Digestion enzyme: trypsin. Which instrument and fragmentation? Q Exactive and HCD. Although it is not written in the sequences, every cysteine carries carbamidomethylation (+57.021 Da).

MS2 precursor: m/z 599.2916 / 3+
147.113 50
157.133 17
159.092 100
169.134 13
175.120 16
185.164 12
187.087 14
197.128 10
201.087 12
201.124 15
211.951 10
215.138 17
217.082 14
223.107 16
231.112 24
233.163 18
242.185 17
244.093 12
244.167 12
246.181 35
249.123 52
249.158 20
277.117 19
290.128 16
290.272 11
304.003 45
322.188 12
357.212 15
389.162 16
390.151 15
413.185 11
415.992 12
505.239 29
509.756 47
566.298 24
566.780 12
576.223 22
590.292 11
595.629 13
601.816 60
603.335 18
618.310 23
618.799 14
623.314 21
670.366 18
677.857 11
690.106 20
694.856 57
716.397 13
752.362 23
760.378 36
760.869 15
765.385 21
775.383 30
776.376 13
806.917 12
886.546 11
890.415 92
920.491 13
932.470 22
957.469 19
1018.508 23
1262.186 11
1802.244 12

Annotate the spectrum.
147.113 is y1 +K | 246.181 is y2 +V | 603.335 is y5 +LDE | 775.383 is y7 +GD | 890.415 is y8 +N[+0.9840] | 1018.508 is y9 +K | 509.756 is y9++ | 566.298 is y10++ +L | 601.816 is y11++ +A | 694.856 is y12++ +W | 760.378 is y13++ +M | 277.117 is b2 +EF | 357.212 is y3-H2O | 390.151 is b3-H2O | 576.223 is b4-H2O | 249.123 is a2 | 242.185 is internal LK | 389.162 is internal MWA | 159.092 is immonium W

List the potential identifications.
#1 EFMWALKN[+0.9840]GDLDEVK [0.98]

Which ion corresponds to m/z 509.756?
m/z 509.756: y9++, the last 9 residues (KNGDLDEVK), charge 2+.

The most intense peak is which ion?
That peak, m/z 159.092, is immonium W: the immonium ion of tryptophan.